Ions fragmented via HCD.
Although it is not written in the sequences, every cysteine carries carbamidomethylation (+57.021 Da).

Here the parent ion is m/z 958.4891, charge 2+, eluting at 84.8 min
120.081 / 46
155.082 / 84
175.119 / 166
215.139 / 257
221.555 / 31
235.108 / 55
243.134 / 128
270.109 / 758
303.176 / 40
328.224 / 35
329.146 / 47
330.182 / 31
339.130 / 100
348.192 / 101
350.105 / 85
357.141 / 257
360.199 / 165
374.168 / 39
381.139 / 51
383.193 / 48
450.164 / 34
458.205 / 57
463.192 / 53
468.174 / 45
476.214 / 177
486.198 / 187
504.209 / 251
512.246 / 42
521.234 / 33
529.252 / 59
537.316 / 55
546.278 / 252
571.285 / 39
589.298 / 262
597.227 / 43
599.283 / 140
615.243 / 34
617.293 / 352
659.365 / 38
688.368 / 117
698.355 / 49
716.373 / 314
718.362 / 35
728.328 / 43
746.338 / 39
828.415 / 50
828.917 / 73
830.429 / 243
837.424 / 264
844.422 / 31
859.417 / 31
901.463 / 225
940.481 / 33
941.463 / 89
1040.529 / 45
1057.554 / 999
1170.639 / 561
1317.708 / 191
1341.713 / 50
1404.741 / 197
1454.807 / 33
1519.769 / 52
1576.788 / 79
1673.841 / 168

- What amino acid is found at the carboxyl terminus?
  Arginine (R).

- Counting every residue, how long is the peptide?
  18 residues in total.

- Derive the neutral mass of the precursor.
  1914.964 Da, i.e. (m/z − 1.00728) × 2.

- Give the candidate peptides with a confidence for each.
  LEPGDSFLVGANGIWGQR (confident)

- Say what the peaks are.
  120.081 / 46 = imm. F
155.082 / 84 = internal-PG
175.119 / 166 = y1
215.139 / 257 = a2
221.555 / 31 = ?
235.108 / 55 = internal-SF
243.134 / 128 = b2
270.109 / 758 = internal-PGD
303.176 / 40 = y2
328.224 / 35 = ?
329.146 / 47 = ?
330.182 / 31 = internal-SFL-H2O
339.130 / 100 = ?
348.192 / 101 = internal-SFL
350.105 / 85 = ?
357.141 / 257 = internal-PGDS
360.199 / 165 = y3
374.168 / 39 = ?
381.139 / 51 = ?
383.193 / 48 = ?
450.164 / 34 = ?
458.205 / 57 = ?
463.192 / 53 = ?
468.174 / 45 = ?
476.214 / 177 = ?
486.198 / 187 = ?
504.209 / 251 = internal-PGDSF
512.246 / 42 = ?
521.234 / 33 = ?
529.252 / 59 = y4-NH3
537.316 / 55 = ?
546.278 / 252 = y4
571.285 / 39 = ?
589.298 / 262 = ?
597.227 / 43 = ?
599.283 / 140 = ?
615.243 / 34 = ?
617.293 / 352 = internal-PGDSFL
659.365 / 38 = y5
688.368 / 117 = ?
698.355 / 49 = ?
716.373 / 314 = ?
718.362 / 35 = ?
728.328 / 43 = b7-H2O
746.338 / 39 = b7
828.415 / 50 = y16-H2O^2
828.917 / 73 = y16-NH3^2
830.429 / 243 = y7
837.424 / 264 = y16^2
844.422 / 31 = ?
859.417 / 31 = b8
901.463 / 225 = y8
940.481 / 33 = b9-H2O
941.463 / 89 = y9-NH3
1040.529 / 45 = y10-NH3
1057.554 / 999 = y10
1170.639 / 561 = y11
1317.708 / 191 = y12
1341.713 / 50 = ?
1404.741 / 197 = y13
1454.807 / 33 = ?
1519.769 / 52 = y14
1576.788 / 79 = y15
1673.841 / 168 = y16

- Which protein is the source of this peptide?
  Alanine--glyoxylate aminotransferase (AGXT, P21549), residues 94 to 111.

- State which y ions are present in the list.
  y1, y2, y3, y4, y5, y7, y8, y10, y11, y12, y13, y14, y15 and y16.